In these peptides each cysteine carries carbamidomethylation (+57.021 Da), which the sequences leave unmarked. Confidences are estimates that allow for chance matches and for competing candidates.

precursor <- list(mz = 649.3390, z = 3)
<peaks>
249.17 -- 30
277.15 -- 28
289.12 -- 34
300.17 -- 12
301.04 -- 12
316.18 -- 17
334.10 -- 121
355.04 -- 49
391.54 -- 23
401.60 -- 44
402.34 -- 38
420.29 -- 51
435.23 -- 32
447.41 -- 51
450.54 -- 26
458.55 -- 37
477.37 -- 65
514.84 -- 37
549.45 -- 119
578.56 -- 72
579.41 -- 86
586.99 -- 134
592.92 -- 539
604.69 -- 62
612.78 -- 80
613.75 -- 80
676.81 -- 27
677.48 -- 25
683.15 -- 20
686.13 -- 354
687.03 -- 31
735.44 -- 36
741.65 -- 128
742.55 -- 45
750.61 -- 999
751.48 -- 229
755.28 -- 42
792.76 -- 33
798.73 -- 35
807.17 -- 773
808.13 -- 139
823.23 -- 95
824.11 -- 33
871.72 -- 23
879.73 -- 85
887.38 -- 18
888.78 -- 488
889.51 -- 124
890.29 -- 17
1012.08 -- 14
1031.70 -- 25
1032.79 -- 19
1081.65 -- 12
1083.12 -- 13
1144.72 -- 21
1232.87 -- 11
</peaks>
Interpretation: GLYLEDVQLLSHTGGSTR
Estimated confidence: 0.99
PTMs: none; Matched intensity: 67%; Bonds covered: 10 of 17; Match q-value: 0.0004; Observed mass: 1944.995 Da; Order not fixed by the main ion series: G1-L2, D6-Q8, S11-T13, S16-R18
Fragment ions: 334.10 b3 | 420.29 y4 | 447.41 b4 | 458.55 y9++ | 477.37 y5 | 514.84 y10++ | 592.92 y16+++ | 686.13 y13++ | 735.44 b13++ | 741.65 y14-H2O++ | 750.61 y14++ | 792.76 b15++ | 807.17 y15++ | 879.73 y16-H2O++ | 888.78 y16++ | 1031.70 b9 | 1032.79 b9 isotope | 1144.72 b10

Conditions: The sample was taken from Populus tremula x Populus alba. Recorded for this sample: strain: INRA 717-1B4; material: leaf; extract: chitin bead affinity pull-down, SDS-PAGE gel slice in-gel tryptic digest. The proteins underwent trypsin digestion. Source instrument: LTQ Orbitrap Velos. Expect fragment mass errors of up to 0.5 m/z.